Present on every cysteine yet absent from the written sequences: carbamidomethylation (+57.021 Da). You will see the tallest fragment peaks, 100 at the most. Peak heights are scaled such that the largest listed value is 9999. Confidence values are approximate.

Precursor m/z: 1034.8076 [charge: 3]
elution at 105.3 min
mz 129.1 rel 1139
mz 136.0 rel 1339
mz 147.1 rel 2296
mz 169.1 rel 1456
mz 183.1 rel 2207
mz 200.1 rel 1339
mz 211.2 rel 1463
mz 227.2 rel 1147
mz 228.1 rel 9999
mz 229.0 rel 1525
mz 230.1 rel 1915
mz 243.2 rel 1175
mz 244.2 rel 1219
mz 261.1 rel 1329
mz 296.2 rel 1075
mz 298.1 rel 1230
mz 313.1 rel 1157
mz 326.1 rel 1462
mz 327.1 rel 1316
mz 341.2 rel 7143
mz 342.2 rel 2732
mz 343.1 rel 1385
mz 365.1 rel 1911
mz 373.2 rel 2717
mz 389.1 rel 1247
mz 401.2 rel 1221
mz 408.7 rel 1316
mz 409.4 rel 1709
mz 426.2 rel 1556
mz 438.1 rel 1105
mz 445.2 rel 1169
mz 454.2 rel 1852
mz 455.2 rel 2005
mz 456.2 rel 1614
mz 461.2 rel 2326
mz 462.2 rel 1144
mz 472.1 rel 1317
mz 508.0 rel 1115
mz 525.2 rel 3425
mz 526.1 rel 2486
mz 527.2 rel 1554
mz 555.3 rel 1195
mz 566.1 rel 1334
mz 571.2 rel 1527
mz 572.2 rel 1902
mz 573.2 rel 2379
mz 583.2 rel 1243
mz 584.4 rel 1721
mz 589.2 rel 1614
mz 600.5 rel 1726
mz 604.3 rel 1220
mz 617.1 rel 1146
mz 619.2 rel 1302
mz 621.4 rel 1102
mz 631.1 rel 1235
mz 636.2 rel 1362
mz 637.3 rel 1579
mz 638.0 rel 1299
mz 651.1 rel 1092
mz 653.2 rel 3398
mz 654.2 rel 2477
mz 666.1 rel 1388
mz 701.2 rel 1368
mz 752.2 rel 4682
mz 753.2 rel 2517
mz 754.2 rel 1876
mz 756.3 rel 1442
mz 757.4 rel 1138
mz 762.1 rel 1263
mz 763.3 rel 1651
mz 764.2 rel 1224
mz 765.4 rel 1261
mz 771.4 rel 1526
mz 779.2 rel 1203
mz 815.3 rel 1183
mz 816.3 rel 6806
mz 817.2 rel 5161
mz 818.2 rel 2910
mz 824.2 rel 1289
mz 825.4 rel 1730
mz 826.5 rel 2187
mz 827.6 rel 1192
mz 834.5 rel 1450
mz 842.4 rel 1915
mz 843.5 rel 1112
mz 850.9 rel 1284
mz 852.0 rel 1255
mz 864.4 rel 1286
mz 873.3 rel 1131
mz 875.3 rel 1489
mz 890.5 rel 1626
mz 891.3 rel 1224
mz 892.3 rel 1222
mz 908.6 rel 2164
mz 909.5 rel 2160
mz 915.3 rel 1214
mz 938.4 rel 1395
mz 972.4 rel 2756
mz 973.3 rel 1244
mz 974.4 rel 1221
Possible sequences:
* LNLLDDGTLM[Oxidation]IQNTQEADEGVYQCM[Oxidation]AK (90%)
Error: +0.6 ppm
Matched intensity: 29%
Bonds covered: 12 of 26
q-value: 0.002
Protein match: Peroxidasin homolog (Pxdn, Q3UQ28)
Location: 291-317
Species: Mus musculus
Observed mass: 3101.401 Da
Order taken from the database: L1-N2, D5-T8, L9-E16, A17-E19, M25-A26
Peak identities: 129.1 [y1-H2O], 136.0 [Imm-Y], 147.1 [y1], 200.1 [a2 or y2-H2O], 228.1 [b2], 341.2 [b3], 365.1 [y3], 454.2 [b4], 525.2 [y4], 653.2 [y5], 816.3 [y6], 825.4 [b8-NH3], 842.4 [b8], 843.5 [b8 isotope], 908.6 [b16 2+], 915.3 [y7], 972.4 [y8], 973.3 [y8 isotope]

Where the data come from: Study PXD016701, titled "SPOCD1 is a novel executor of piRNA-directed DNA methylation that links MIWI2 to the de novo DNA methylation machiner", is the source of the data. Sample from Mus musculus. The study asks how the piRNA-guided protein MIWI2 directs de novo DNA methylation of young transposable elements in male foetal germ cells. Anti-HA affinity purifications from foetal testes of mice carrying HA-tagged SPOCD1 were compared with the same purification from wild-type testes to find SPOCD1-associated proteins, with lysates treated with benzonase. Enzyme: trypsin. Fragmentation by HCD; spectra measured on Orbitrap Fusion Lumos. Fragment tolerance: 0.5 m/z.